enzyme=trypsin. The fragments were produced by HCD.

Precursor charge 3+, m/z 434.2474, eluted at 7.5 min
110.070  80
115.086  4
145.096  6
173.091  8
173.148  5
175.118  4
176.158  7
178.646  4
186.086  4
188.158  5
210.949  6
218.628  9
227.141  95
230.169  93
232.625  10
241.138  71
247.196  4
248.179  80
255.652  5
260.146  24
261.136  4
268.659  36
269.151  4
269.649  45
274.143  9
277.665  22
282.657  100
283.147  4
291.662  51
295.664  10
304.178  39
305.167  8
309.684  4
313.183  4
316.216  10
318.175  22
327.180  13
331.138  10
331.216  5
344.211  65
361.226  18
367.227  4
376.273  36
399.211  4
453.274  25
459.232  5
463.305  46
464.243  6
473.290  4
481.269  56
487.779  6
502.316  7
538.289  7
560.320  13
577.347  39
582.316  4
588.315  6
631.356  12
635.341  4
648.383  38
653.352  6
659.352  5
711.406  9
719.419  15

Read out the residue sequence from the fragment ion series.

The neutral mass is 1299.720 Da for the 3+ precursor at m/z 434.2474.

y fragments, read from the C-terminus, starting with one water and one proton (19.018):
y1 376.273: +357.255 = K(+229.16)
y2 463.305: +87.032 = S
y3 577.347: +114.042 = N
y4 648.383: +71.036 = A
y5 719.419: +71.036 = A
From the final y ion to the whole peptide (MH+): 581.31 = a gap, left open

b series, read from the N-terminus, beginning at a proton (1.007):
b1 344.211: +343.204 = N with the terminal +229.16
b2 481.269: +137.058 = H
b3 582.316: +101.047 = T
b4 653.352: +71.036 = A

[TMT6plex]-NHTAANSK[TMT6plex], calculated mass 1299.730 Da, is the peptide that was matched.

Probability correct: 0.99
Peak annotations: 376.273 [y1]; 463.305 [y2]; 577.347 [y3]; 648.383 [y4]; 719.419 [y5]; 344.211 [b1]; 481.269 [b2]; 241.138 [b2^2+]; 582.316 [b3]; 291.662 [b3^2+]; 653.352 [b4]; 327.180 [b4^2+]; 560.320 [y3-NH3]; 631.356 [y4-NH3]; 464.243 [b2-NH3]; 232.625 [b2-NH3^2+]; 282.657 [b3-H2O^2+]; 283.147 [b3-NH3^2+]; 635.341 [b4-H2O]; 318.175 [b4-H2O^2+]; 316.216 [a1]; 453.274 [a2]; 145.096 [TA-CO internal]; 173.091 [TA internal]; 186.086 [AN internal]; 110.070 [imm(H)]; 230.169 [cleaved tag]